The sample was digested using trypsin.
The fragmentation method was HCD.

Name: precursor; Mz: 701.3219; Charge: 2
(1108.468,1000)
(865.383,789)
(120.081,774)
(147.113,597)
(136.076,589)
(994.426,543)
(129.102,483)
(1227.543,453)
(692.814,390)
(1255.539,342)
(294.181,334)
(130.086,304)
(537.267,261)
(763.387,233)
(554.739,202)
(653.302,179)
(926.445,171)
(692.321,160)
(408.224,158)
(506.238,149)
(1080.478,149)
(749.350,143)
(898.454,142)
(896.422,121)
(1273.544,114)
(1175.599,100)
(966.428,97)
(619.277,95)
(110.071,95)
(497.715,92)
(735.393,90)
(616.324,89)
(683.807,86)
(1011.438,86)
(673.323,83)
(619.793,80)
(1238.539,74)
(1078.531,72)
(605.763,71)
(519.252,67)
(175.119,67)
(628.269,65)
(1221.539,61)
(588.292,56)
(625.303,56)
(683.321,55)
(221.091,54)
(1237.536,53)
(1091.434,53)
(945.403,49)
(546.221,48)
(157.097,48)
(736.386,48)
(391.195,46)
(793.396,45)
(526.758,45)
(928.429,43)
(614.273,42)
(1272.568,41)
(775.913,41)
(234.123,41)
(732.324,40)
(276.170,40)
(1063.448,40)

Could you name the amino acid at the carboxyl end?
K, that is, lysine.

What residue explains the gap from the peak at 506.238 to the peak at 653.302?
Difference 147.064, in line with phenylalanine (F) (residue mass 147.068).

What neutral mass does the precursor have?
The calculation (m/z − 1.00728) × 2 returns 1400.629 Da.

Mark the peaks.
y1 147.113, y2 294.181, y3 408.224, y4 537.267, y6 749.350, y7 896.422, y8++ 526.758, y10++ 619.793, b2 221.091, b4 506.238, b5 653.302, b7 865.383, b8 994.426, b8++ 497.715, b9 1108.468, b9++ 554.739, b10 1255.539, b10++ 628.269, y1-H2O 129.102, y1-NH3 130.086, y2-H2O 276.170, y3-NH3 391.195, y4-H2O 519.252, y6-NH3 732.324, y10-NH3 1221.539, b9-NH3 1091.434, b9-NH3++ 546.221, b10-H2O 1237.536, a8 966.428, a9 1080.478, a10 1227.543, precursor-H2O++ 692.321, precursor-NH3++ 692.814, immonium F 120.081, immonium Y 136.076, b10-H2O M+1 1238.539

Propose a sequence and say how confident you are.
YGERFPDENFK
How sure: 99%

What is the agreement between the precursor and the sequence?
Taking 701.3253 as the calculated m/z, the error equals -4.9 ppm.

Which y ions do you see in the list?
y1, y2, y3, y4, y6, y7, y8 and y10.

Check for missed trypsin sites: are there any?
The missed-cleavage count is 1, with no cut after R4.